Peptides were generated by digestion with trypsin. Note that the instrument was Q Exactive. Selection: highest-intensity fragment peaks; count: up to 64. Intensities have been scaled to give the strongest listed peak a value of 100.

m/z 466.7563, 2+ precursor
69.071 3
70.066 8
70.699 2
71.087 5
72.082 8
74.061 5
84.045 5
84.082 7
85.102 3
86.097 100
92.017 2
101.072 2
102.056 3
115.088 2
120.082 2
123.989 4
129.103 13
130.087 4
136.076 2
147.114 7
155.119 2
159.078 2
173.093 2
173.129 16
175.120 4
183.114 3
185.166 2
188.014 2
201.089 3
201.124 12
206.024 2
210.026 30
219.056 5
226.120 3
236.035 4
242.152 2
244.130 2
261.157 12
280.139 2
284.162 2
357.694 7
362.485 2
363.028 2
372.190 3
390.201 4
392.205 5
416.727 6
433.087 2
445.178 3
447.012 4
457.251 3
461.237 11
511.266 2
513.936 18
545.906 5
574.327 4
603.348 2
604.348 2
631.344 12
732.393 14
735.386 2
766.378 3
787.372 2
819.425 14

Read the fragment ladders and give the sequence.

For the precursor at m/z 466.7563 in charge state 2+, the neutral mass is 931.498 Da.

y ions: C-terminus first, starting mass water plus a proton (19.018):
y1 147.114: +128.096 = K
y2 261.157: +114.043 = N
y3 390.201: +129.044 = E
y4 461.237: +71.036 = A
y5 574.327: +113.090 = L/I
y6 631.344: +57.017 = G
y7 732.393: +101.049 = T
y8 819.425: +87.032 = S
From the final y ion to the full peptide (MH+): 113.08 = L/I

ISTGLAENK is the matched peptide, and its calculated mass is 931.497 Da. Note that the steps do not separate L from I.

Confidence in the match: confident, 99%
What each peak is:
Imm-L/I	86.10
a2+	173.13
y8+	819.43
y7+	732.39
y1-H2O+	129.10
b2+	201.12
y6+	631.34
y2+	261.16
y4+	461.24
y1+	147.11
Imm-K-NH3	84.08
y7-H2O++	357.69
Imm-T	74.06
Imm-E-H2O	84.05
y5+	574.33
y1-NH3+	130.09
y3+	390.20
int. AE	201.09
b2-H2O+	183.11
Imm-E	102.06
y3-H2O+	372.19
int. AE-CO	173.09
int. GLA	242.15
int. TG	159.08
b3-H2O+	284.16
y2-NH3+	244.13